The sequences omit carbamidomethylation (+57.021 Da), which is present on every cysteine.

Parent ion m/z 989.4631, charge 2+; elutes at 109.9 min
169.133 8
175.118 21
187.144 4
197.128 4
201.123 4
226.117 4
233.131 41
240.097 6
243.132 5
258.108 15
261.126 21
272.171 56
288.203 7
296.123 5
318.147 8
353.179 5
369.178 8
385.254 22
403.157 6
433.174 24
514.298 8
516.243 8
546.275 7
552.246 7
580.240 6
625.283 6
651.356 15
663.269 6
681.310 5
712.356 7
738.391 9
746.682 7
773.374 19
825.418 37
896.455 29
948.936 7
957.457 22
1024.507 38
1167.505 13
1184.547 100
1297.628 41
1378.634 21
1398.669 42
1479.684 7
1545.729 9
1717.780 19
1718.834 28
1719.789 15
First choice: M(ox)IGDFTICQASSHELPR
Match probability: 99%
Other possibilities: -
Modified residues: oxidation on M1
Backbone bonds with an ion: 15 of 16
Stretches of unproven order: M1-I2
Labelled peaks:
y1	175.118
y2	272.171
y3	385.254
y4	514.298
y5	651.356
y6	738.391
y7	825.418
y8	896.455
y9	1024.507
y10	1184.547
y11	1297.628
y12	1398.669
y13	1545.729
y13 2+	773.374
y15	1717.780
b2	261.126
b3	318.147
b4	433.174
b5	580.240
y10-NH3	1167.505
b2-CH4SO	197.128
b4-CH4SO	369.178
b5-CH4SO	516.243
a2	233.131
a5	552.246
precursor-CH4SO 2+	957.457
EL internal	243.132

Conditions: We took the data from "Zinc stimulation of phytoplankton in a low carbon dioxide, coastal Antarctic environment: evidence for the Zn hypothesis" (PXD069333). Experimental condition: organism: marine phytoplankton community (marine metagenome); material: seawater particulate biomass on GFF filter; setting: coastal Antarctic surface ocean, shipboard incubation. Digestion: trypsin. The spectra were recorded on Orbitrap Fusion.